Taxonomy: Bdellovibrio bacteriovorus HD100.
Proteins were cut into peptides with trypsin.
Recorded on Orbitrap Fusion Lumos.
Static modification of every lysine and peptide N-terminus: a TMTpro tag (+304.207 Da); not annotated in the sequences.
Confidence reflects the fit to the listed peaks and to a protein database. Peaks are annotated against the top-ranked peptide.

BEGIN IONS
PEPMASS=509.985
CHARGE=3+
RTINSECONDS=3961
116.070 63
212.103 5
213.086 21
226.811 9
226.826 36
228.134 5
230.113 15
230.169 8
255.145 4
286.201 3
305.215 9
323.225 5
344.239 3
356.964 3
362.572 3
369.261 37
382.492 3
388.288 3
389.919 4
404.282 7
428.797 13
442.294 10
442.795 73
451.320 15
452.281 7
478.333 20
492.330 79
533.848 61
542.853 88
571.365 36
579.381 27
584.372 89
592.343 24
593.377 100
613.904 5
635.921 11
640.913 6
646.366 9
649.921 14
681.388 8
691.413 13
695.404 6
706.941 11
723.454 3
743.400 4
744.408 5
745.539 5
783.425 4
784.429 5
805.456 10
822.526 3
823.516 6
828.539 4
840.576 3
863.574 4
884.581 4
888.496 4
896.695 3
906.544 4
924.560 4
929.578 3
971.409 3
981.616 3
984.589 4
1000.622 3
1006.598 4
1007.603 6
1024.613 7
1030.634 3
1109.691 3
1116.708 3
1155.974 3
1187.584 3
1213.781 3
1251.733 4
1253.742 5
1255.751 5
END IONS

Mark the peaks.
116.070 [y1 +P] | 230.113 [y2 +N] | 369.261 [b1++ +K] | 884.581 [b2 +F] | 442.795 [b2++] | 492.330 [b3++ +V] | 542.853 [b4++ +T] | 593.377 [b5++ +T] | 649.921 [b6++ +I] | 706.941 [b7++ +N] | 212.103 [y2-H2O] | 213.086 [y2-NH3] | 533.848 [b4-H2O++] | 584.372 [b5-H2O++] | 640.913 [b6-H2O++] | 228.134 [IN internal] | 305.215 [whole tag]

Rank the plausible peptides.
KFVTTINP (0.99)

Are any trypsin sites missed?
1 altogether: after K1.

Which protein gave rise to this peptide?
Branched-chain amino acid ABC transporter, amino acid-binding protein (Bd3385, Q6MHZ9), residues 366 to 373.

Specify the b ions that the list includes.
b1, b2, b3, b4, b5, b6 and b7.